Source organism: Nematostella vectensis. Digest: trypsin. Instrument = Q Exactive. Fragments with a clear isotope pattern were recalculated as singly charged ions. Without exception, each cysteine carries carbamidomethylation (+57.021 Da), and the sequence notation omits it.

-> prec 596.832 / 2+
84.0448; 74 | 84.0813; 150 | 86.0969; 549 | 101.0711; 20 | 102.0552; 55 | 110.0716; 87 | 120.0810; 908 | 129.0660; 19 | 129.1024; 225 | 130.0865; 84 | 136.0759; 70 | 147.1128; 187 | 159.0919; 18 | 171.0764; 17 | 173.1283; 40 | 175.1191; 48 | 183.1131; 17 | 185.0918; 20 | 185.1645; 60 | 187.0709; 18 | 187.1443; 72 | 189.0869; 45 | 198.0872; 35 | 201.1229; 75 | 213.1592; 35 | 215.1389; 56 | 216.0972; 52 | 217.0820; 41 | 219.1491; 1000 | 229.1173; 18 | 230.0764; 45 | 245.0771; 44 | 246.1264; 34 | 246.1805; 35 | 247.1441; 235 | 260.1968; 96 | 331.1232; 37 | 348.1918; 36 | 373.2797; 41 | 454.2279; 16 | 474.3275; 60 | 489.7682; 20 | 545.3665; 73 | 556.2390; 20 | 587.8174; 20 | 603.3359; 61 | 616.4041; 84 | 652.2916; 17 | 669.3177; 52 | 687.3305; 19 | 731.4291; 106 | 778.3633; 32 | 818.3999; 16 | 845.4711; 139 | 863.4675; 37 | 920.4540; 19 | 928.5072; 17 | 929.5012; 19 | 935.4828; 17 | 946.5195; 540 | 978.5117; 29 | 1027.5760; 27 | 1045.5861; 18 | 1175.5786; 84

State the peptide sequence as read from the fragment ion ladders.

The uncharged mass of the precursor at m/z 596.832 (2+) is 1191.649 Da.

y ladder, read from the C-terminal end, beginning with water plus a proton (19.018):
y1 147.1128: +128.0950 = K
y2 260.1968: +113.0840 = L/I
y3 373.2797: +113.0829 = L/I
y4 474.3275: +101.0478 = T
y5 545.3665: +71.0390 = A
y6 616.4041: +71.0376 = A
y7 731.4291: +115.0250 = D
y8 845.4711: +114.0420 = N
y9 946.5195: +101.0484 = T
y10 1045.5861: +99.0666 = V
Mass difference, last y ion to MH+: 147.07 = F

In the b series, reading runs from the N-terminus and begins at a proton (1.007):
b2 247.1441: +246.1368 = tentatively F + V, order unknown
b3 348.1918: +101.0477 = T

Sequence matched: FVTNDAATIIK (theoretical mass 1191.650 Da). The ladders do not distinguish L from I.

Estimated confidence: very strong, 99%
Annotation: imm(K-17) 84.0813, imm(L/I) 86.0969, imm(F) 120.0810, y1-18 129.1024, y1-17 130.0865, y1 147.1128, internal VT-28 173.1283, internal VT-18 183.1131, internal DA 187.0709, internal TI-28 187.1443, internal TN-18 198.0872, internal VT 201.1229, internal TI 215.1389, internal TN 216.0972, a2 219.1491, internal ND 230.0764, b2 247.1441, y2 260.1968, internal TND 331.1232, b3 348.1918, y3 373.2797, y4 474.3275, y5 545.3665, y6 616.4041, y7 731.4291, y8 845.4711, y9-18 928.5072, y9-17 929.5012, y9 946.5195, y10-18 1027.5760, y10 1045.5861